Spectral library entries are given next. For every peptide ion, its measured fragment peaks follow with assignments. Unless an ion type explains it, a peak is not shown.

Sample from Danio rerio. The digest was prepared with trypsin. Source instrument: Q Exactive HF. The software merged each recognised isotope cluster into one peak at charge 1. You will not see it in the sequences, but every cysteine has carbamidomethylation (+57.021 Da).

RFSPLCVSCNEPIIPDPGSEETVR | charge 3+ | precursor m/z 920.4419
mz:211.1451 ab:106 "int. PL"
mz:213.0882 ab:35 "int. PD"
mz:324.2286 ab:49 "int. PII"
mz:391.2100 ab:37 "b3"
mz:601.3487 ab:67 "b5"
mz:761.3763 ab:102 "b6"
mz:860.4477 ab:153 "b7"
mz:874.4276 ab:999 "y8"
mz:947.4752 ab:39 "b8"
mz:989.4494 ab:28 "y9"
mz:1086.5077 ab:968 "y10"
mz:1089.5070 ab:22 "b9-H2O"
mz:1199.5862 ab:154 "y11"
mz:1221.5457 ab:37 "b10"
mz:1312.6747 ab:31 "y12"
mz:1322.6036 ab:46 "a11"
mz:1332.5815 ab:33 "b11-H2O"
mz:1350.5938 ab:600 "b11"
mz:1409.7323 ab:162 "y13"
mz:1447.6440 ab:82 "b12"
mz:1560.7316 ab:78 "b13"
mz:1673.8184 ab:123 "b14"
Confidence: 99%